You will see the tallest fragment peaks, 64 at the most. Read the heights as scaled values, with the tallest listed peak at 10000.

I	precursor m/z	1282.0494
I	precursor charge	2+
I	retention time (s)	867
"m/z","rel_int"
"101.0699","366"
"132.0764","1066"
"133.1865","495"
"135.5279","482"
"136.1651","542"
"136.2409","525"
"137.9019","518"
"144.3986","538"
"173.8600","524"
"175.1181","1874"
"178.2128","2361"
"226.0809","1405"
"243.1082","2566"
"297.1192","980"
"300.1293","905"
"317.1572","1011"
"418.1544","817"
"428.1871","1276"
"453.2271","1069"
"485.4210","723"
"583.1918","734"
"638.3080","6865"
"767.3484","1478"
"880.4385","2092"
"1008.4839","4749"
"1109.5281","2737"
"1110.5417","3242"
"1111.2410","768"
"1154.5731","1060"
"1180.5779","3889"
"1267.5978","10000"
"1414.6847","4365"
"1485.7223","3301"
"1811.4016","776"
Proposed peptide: NQGQC(+57.02)GSC(+57.02)WAFSATGALEGQMFR, 99%
Modified residues: carbamidomethylation on C5 and carbamidomethylation on C8 | Molecular formula: C107H159N33O35S3 | Calculated monoisotopic mass: 2562.0838 Da | Explained intensity: 75% | Backbone bonds with an ion: 14 of 22 | Neutral mass: 2562.084 Da
Peaks accounted for:
ion	m/z
imm(Q)	101.0699
y1+	175.1181
b2-NH3+	226.0809
b2+	243.1082
b3+	300.1293
int. C(+57.02)WA	418.1544
b4+	428.1871
y3+	453.2271
y5+	638.3080
y6+	767.3484
y7+	880.4385
y9+	1008.4839
y10+	1109.5281
y11+	1180.5779
y12+	1267.5978
y13+	1414.6847
y14+	1485.7223

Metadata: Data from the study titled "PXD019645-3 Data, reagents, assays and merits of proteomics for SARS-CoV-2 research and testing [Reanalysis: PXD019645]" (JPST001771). Sample conditions: material: cells. Protease: trypsin. Acquisition was done on Orbitrap Fusion Lumos.